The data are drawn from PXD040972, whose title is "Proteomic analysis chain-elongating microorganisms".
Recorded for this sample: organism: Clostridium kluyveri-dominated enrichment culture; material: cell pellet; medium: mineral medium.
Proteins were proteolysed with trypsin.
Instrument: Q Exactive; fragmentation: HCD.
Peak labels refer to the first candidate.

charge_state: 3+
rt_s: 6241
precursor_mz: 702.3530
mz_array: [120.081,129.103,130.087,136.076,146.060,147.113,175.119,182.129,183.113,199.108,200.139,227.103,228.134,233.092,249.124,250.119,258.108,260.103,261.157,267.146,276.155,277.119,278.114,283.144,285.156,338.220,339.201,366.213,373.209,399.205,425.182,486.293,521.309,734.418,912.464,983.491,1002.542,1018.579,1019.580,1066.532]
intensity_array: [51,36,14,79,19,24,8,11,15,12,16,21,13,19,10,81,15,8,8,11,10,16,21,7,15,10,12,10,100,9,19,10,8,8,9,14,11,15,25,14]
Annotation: 147.113 (y1); 276.155 (y2); 373.209 (y3); 486.293 (y4); 278.114 (b2); 425.182 (b3); 129.103 (y1-18); 130.087 (y1-17); 260.103 (b2-18); 250.119 (a2); 199.108 (int. PE-28); 227.103 (int. PE); 249.124 (int. FE-28); 277.119 (int. FE); 120.081 (imm F); 136.076 (imm Y)
Best match: NYFEIGQM[Oxidation]GIEHALIPEK, probability 0.90
Modified residues: oxidation on M8; Precursor mass error: +3.4 ppm; Backbone bonds with an ion: 6 of 17; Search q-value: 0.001; Precursor neutral mass: 2104.037 Da